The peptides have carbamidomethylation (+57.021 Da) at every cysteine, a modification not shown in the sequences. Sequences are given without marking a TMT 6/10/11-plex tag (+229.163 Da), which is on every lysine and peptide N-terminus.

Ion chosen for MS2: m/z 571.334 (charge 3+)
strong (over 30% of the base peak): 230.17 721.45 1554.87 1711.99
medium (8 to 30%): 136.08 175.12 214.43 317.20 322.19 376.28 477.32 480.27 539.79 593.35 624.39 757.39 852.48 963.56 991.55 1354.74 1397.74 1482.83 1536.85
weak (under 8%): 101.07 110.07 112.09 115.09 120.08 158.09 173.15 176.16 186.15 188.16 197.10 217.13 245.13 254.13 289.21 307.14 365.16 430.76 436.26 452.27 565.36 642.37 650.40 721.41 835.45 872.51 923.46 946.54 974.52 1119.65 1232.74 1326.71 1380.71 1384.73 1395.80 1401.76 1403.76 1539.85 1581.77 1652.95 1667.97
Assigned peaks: 101.07 -> immonium Q, 112.09 -> immonium R-17, 120.08 -> immonium F, 136.08 -> immonium Y, 230.17 -> cleaved tag, 289.21 -> a1, 317.20 -> b1, 376.28 -> y1, 430.76 -> y5-17^2, 452.27 -> a2, 477.32 -> y2, 480.27 -> b2, 565.36 -> a3, 593.35 -> b3, 624.39 -> y3, 721.41 -> b4, 721.45 -> y4, 835.45 -> b6, 963.56 -> a7, 974.52 -> b7-17, 991.55 -> b7, 1119.65 -> y8, 1232.74 -> y9, 1395.80 -> y10, 1711.99 -> parent
Putative peptide: SYIQGGRPFTK (confident)
Mods: only the fixed ones
Elemental formula: C73[13C]8H128N18[15N]2O20
Monoisotopic mass: 1710.9823 Da
Intensity explained: 53%
Order not fixed by the main ion series: none

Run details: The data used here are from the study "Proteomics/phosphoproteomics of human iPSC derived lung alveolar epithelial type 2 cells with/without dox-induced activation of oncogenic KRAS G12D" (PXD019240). This sample is of Homo sapiens origin. The sample: strain: iPSC line with NKX2-1 GFP and SFTPC tdTomato reporters; material: iPSC-derived alveolar epithelial type 2 cells; genotype: doxycycline-inducible KRAS G12D in AAVS1; extract: whole proteome; tmt mix: doxycycline vs vehicle. Digestion: trypsin. Spectra were acquired on Q Exactive HF-X. Peaks come from MaxQuant's processed lists, in which most multiply charged fragments are given as 1+.